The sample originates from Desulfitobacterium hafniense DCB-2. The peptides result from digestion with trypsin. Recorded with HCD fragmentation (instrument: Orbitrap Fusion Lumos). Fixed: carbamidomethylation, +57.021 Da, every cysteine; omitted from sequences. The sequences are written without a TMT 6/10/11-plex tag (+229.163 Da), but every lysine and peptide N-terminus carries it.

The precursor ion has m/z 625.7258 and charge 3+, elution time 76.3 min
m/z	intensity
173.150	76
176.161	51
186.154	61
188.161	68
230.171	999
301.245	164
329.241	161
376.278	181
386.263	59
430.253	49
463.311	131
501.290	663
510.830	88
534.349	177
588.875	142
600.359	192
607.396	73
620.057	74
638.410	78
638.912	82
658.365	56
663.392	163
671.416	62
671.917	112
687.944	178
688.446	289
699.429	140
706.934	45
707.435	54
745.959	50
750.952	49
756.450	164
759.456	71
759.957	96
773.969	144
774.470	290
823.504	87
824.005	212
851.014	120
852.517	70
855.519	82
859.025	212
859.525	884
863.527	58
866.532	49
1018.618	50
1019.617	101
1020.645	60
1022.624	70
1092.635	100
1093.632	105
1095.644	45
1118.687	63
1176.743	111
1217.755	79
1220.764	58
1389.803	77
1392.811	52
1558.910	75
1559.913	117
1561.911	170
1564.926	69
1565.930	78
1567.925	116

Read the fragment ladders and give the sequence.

The precursor appears at m/z 625.7258 with charge 3+; its neutral mass is 1874.156 Da.

y ladder (C-terminus first), start = water + proton (19.018):
y1 376.278: +357.260 = K(+229.16)
y2 463.311: +87.033 = S
y3 534.349: +71.038 = A
y4 663.392: +129.043 = E
y5 1020.645: +357.253 = K(+229.16)
y(n) 1176.743: +156.098 = a gap that could be R, or G + V
Difference between MH+ and the last y ion: 698.42 = an unread stretch

b series (read from the N-terminus; start 1.007, a proton):
b1 329.241: +328.234 = V with the terminal +229.16
b2 386.263: +57.022 = G
b3 501.290: +115.027 = D
b4 600.359: +99.069 = V
b5 699.429: +99.070 = V
b6 756.450: +57.021 = G
b7 855.519: +99.069 = V

The spectrum is assigned to VGDVVGVKEASK, calculated mass 1874.145 Da.

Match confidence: very strong, 99%
Labelled peaks: y1 at 376.278 | y2 at 463.311 | y3 at 534.349 | y4 at 663.392 | y5 at 1020.645 | y5^2+ at 510.830 | y7 at 1176.743 | y7^2+ at 588.875 | y8^2+ at 638.410 | y9^2+ at 687.944 | y11^2+ at 773.969 | b1 at 329.241 | b2 at 386.263 | b3 at 501.290 | b4 at 600.359 | b5 at 699.429 | b6 at 756.450 | b7 at 855.519 | b9^2+ at 671.416 | b10^2+ at 706.934 | a1 at 301.245 | intact tag at 230.171 | y8^2+ isotope at 638.912 | y9^2+ isotope at 688.446 | b10^2+ isotope at 707.435